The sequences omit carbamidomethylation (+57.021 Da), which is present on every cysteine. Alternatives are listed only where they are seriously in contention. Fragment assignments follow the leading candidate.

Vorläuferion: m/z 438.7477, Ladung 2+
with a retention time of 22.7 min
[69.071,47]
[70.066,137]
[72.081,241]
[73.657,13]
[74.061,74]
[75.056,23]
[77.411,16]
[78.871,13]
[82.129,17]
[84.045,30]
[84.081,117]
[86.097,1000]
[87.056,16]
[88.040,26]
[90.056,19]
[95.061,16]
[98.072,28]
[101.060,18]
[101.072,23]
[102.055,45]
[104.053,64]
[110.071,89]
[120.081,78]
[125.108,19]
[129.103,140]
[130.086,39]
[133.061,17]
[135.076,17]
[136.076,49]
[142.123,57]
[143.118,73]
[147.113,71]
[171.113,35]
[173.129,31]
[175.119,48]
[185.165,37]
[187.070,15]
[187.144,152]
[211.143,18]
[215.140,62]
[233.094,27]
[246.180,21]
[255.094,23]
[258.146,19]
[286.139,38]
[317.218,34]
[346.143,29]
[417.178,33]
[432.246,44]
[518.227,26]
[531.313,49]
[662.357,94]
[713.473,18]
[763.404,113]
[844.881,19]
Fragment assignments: y1 +K = 147.113, y2 +V = 246.180, y3 +A = 317.218, y4 +D = 432.246, y5 +V = 531.313, y6 +M = 662.357, y7 +T = 763.404, b2 +IT = 215.140, y1-18 = 129.103, y1-17 = 130.086, a2 = 187.144, int(AV-28) = 143.118, int(AV) = 171.113, int(DA) = 187.070, int(TM) = 233.094, int(VDA) = 286.139, int(MVD) = 346.143, int(MVDA) = 417.178, imm V = 72.081, imm T = 74.061, imm K-17 = 84.081, imm L/I = 86.097, imm D = 88.040, imm M = 104.053
Best match: ITMVDAVK (very high, 99%)
PTMs: none
Theoretical neutral mass: 875.4786 Da
Share of listed intensity explained: 72%
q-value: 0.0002
Precursor neutral mass: 875.481 Da
Order not shown by the fragments: none

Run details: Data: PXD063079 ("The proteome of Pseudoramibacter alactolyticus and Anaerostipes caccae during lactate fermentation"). Species listed for the study: Anaerostipes caccae and Pseudoramibacter alactolyticus. Recorded for this sample: material: cells; time: mid-exponential phase. Cleavage enzyme: trypsin. The instrument in this experiment was Q Exactive; ions were fragmented by HCD.